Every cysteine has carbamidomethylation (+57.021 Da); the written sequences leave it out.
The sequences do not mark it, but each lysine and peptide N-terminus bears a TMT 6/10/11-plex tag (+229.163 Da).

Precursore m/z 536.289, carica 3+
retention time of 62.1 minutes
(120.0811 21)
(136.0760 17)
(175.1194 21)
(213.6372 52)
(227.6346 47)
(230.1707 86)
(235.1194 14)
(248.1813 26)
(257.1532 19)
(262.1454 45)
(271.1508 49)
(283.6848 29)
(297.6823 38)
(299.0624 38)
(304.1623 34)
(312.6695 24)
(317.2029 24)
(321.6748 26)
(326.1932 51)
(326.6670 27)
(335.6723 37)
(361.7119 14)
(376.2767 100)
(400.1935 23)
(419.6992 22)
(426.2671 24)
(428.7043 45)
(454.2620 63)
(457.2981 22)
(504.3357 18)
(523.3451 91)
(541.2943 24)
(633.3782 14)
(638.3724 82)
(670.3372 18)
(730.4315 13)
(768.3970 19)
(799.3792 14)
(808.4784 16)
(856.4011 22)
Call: SHSEEGLDFK
Chance of being right: 99%
Modified residues: only the fixed ones
Theoretical neutral mass: 1605.8404 Da
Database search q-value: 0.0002
From protein: Calmin (Clmn, Q8C5W0)
Taxon: Mus musculus
Precursor neutral mass: 1605.845 Da
Ions assigned: F immonium at 120.08 | b_2++ at 227.63 | whole tag at 230.17 | b_3-H2O++ at 262.15 | b_3++ at 271.15 | b_1 at 317.20 | b_4-H2O++ at 326.67 | b_4++ at 335.67 | y_1 at 376.28 | b_5++ at 400.19 | b_6-H2O++ at 419.70 | a_2 at 426.27 | b_6++ at 428.70 | b_2 at 454.26 | y_2 at 523.35 | b_3 at 541.29 | y_3 at 638.37 | b_4 at 670.34 | b_5 at 799.38 | y_5 at 808.48 | b_6 at 856.40

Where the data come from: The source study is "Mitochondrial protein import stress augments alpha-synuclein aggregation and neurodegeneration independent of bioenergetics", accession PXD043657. The sample was taken from Mus musculus. Recorded for this sample: material: spinal cord, Triton X-100 insoluble fraction; extract: 0.5% Triton X-100 insoluble fraction. Digestion was done with trypsin. Which instrument? Orbitrap Fusion Lumos.